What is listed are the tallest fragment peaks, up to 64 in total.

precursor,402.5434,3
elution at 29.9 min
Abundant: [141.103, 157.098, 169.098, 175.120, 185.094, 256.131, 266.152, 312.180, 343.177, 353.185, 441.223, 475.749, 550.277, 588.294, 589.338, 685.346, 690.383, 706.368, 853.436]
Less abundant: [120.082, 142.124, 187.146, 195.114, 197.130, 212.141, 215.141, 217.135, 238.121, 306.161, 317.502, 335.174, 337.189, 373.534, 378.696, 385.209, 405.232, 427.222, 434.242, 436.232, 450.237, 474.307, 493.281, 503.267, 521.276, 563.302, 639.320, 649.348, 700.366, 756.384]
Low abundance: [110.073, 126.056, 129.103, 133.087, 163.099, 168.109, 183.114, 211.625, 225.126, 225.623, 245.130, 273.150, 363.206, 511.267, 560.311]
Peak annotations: 110.073 [imm H] | 120.082 [imm F] | 141.103 [internal PA-CO] | 157.098 [a2] | 169.098 [internal PA] | 175.120 [y1] | 185.094 [b2] | 195.114 [internal PP] | 217.135 [internal PF-CO] | 238.121 [b3-H2O] | 245.130 [internal PF] | 256.131 [b3] | 266.152 [internal PAP] | 312.180 [y2] | 317.502 [y8+++] | 335.174 [b4-H2O] | 337.189 [internal APPA] | 343.177 [y5++] | 353.185 [b4] | 363.206 [internal PAPP] | 373.534 [y10+++] | 378.696 [y6++] | 427.222 [y7++] | 434.242 [internal PAPPA] | 441.223 [y3] | 450.237 [b5] | 475.749 [y8++] | 493.281 [a6] | 503.267 [b6-H2O] | 511.267 [y9++] | 521.276 [b6] | 588.294 [y4] | 639.320 [internal PPAPFE] | 685.346 [y5] | 756.384 [y6] | 853.436 [y7]
Peptide: SPAPPAPFEHR
Reliability: 0.98
Modifications: none | Formula: C55H80N16O15 | Precursor mass error: +7.8 ppm | Matched intensity: 74% | Residues whose order the peaks leave open: none

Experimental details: Source species: Homo sapiens. Acquired with HCD fragmentation.